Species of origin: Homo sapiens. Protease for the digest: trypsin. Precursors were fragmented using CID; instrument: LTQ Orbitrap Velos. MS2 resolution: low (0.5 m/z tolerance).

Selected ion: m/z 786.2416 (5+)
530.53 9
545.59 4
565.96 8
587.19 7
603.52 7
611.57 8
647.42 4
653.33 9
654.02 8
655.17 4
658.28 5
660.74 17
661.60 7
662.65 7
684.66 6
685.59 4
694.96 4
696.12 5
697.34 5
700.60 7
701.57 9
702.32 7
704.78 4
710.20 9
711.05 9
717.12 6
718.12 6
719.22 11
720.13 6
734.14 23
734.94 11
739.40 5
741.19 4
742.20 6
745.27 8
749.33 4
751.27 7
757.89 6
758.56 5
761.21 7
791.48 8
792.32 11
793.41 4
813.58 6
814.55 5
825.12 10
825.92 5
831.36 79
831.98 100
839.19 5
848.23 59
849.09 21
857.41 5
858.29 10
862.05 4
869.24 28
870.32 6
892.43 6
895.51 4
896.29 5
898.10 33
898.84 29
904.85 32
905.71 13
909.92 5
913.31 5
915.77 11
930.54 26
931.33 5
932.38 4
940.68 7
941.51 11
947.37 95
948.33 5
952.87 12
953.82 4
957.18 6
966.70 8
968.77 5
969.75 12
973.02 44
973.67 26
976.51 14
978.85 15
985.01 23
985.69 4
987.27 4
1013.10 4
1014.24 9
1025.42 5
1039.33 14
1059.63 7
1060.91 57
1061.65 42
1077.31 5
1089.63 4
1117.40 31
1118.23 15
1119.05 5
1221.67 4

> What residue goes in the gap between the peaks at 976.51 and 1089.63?
The residue matching the gap of 113.12 is leucine or isoleucine (L/I), residue mass 113.08.

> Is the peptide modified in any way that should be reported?
No, none to report.

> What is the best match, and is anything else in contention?
1) IKSLEEIYLFSLPIKESEIIDFFLGASLKDEVLK (99%)

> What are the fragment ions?
m/z 530.53: y10^2+
m/z 719.22: b12^2+
m/z 734.14: y13^2+
m/z 745.27: b19^3+
m/z 813.58: b7
m/z 831.36: y22^3+
m/z 848.23: y15^2+
m/z 898.10: y24^3+
m/z 904.85: y16^2+
m/z 952.87: b16^2+
m/z 976.51: b8
m/z 1059.63: y10
m/z 1060.91: b18^2+
m/z 1089.63: b9
m/z 1117.40: b19^2+

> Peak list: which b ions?
b7, b8, b9, b12, b16, b18 and b19.

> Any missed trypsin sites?
3, located after K2, K15 and K29.

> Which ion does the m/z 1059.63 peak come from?
m/z 1059.63 corresponds to y10, i.e. the last 10 residues (GASLKDEVLK), charge 1+.